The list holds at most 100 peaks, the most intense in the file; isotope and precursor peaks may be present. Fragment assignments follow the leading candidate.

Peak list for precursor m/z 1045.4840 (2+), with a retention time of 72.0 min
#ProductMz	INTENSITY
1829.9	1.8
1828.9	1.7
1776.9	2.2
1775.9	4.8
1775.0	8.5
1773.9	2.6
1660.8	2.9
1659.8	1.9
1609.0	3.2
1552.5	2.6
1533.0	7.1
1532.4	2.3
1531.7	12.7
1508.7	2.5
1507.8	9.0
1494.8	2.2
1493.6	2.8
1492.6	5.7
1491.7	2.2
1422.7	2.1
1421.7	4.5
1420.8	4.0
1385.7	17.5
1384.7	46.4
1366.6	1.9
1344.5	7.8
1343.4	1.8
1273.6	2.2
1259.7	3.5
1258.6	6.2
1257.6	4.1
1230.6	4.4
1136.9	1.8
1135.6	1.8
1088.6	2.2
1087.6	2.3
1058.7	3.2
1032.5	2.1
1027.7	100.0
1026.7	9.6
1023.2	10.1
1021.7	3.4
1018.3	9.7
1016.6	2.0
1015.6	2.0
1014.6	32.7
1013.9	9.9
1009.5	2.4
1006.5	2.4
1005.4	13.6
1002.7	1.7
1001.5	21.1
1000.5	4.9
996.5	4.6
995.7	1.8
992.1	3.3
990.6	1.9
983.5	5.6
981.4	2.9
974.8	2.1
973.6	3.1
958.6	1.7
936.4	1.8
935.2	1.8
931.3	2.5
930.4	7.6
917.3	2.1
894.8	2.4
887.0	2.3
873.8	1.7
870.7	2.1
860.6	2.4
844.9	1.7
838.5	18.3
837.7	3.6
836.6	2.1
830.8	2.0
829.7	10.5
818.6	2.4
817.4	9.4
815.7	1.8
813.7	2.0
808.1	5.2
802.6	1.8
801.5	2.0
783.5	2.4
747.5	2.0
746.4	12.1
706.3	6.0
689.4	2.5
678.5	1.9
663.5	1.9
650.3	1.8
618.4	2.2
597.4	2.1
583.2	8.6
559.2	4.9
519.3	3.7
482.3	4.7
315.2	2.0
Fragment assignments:
* 482.3 = y4
* 559.2 = b5
* 583.2 = y5
* 689.4 = b6-NH3
* 706.3 = b6
* 746.4 = y6
* 747.5 = y6 M+1
* 817.4 = y7
* 818.6 = y7 M+1
* 1032.5 = b9
* 1273.6 = b11
* 1344.5 = b12
* 1384.7 = y12
* 1385.7 = y12 M+1
* 1507.8 = b13
* 1508.7 = b13 M+1
* 1531.7 = y13
* 1660.8 = y14
* 1828.9 = b16
* 1829.9 = b16 M+1
Proposed peptides:
#1 MVAQEFPNDQLAYTGYSR [99%]
Mods: none
Precursor error: -1.9 ppm
Backbone bonds with an ion: 9 of 17
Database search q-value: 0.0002
From protein: Pectinacetylesterase (MXAN_5485, Q1D145)
Residues: 277-294
Organism: Myxococcus xanthus
Measured neutral mass: 2088.953 Da

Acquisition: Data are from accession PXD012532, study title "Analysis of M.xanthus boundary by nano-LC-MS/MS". Sample: Myxococcus xanthus DK 1622. Conditions of this sample: strain: DK1622; material: colony cells from interaction zone; medium: CTT agar (1.5%); pairing: wild type with wild type (non-boundary); genotype: wild type. Proteins were digested with trypsin. Spectra were recorded on LTQ Orbitrap Velos using CID fragmentation. Fragment tolerance: 0.5 m/z.